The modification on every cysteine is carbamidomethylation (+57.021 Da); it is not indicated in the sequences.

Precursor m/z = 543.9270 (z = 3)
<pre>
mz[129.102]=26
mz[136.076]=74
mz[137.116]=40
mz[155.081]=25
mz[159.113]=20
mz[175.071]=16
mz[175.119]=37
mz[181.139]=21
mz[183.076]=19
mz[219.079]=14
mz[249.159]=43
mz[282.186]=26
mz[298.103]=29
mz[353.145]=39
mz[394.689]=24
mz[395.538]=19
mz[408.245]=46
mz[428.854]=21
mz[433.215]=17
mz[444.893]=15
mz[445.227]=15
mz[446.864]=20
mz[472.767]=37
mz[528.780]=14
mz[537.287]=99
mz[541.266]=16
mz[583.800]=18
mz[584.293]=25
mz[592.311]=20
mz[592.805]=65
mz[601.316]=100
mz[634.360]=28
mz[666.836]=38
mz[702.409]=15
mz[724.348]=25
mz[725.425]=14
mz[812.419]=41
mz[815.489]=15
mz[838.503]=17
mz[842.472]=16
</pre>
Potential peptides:
1. (pyro)-QADMQEEKNRIER [high]
PTMs: cyclisation to pyroglutamate on the N-terminus
Theoretical neutral mass: 1628.7577 Da
Matched intensity: 48%
Protein's organism: Homo sapiens
Peak assignments: a2 at 155.081; y1 at 175.119; b2 at 183.076; b3 at 298.103; y6(2+) at 408.245; y10(3+) at 444.893; y10(3+) 13C at 445.227; y7(2+) at 472.767; y8(2+) at 537.287; y9-H2O(2+) at 592.311; y9-NH3(2+) at 592.805; y9(2+) at 601.316; y10(2+) at 666.836; y11(2+) at 724.348; y6 at 815.489

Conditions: Sample organism: Homo sapiens. Recorded for this sample: strain: MDA-MB-231; material: conditioned medium (secretome); method: SILAC, Q Exactive. Peptides were produced with trypsin as the protease. Fragmentation technique: HCD.